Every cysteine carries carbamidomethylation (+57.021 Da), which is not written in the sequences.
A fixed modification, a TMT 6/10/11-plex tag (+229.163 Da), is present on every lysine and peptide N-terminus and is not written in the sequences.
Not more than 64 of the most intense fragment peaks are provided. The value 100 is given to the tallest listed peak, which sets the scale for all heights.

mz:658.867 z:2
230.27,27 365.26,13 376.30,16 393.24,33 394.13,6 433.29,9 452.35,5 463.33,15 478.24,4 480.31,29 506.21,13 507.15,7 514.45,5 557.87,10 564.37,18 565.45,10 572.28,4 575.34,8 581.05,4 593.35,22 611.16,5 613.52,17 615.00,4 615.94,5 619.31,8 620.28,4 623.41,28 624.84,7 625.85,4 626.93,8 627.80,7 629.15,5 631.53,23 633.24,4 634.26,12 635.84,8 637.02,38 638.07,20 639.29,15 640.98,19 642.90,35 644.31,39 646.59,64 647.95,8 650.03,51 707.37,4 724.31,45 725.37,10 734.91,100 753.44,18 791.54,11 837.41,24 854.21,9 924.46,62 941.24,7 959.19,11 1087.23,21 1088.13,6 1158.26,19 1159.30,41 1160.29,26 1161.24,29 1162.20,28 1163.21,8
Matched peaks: 365.26 is a1, 376.30 is y1, 393.24 is b1, 394.13 is b1 M+1, 452.35 is a2, 463.33 is y2, 480.31 is b2, 564.37 is y3, 575.34 is b3-H2O, 593.35 is b3, 650.03 is prec-H2O++, 707.37 is y4-NH3, 724.31 is y4, 725.37 is y4 M+1, 753.44 is b4, 837.41 is y5, 924.46 is y6
Best match: YSICTSK
Estimated confidence: 0.99
PTMs: only the fixed ones | Elemental formula: C52[13C]8H99N11[15N]2O17S | Explained intensity: 32% | Cleavages seen: 6 of 6 | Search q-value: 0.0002 | Protein match: DNA-directed RNA polymerase III subunit RPC1 (POLR3A, O14802) | Species: Homo sapiens

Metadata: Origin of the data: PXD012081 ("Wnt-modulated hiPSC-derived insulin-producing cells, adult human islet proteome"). The biological material was derived from Homo sapiens. Sample details: run type: fraction series; material: hiPSC-derived pancreatic endocrine cells and adult pancreatic islets (mixed in TMT pool); extract: basic pH reversed-phase peptide fraction. Protein cleavage by trypsin. Measured on Orbitrap Fusion (CID). Low-resolution MS/MS; allow 0.5 m/z on fragment masses.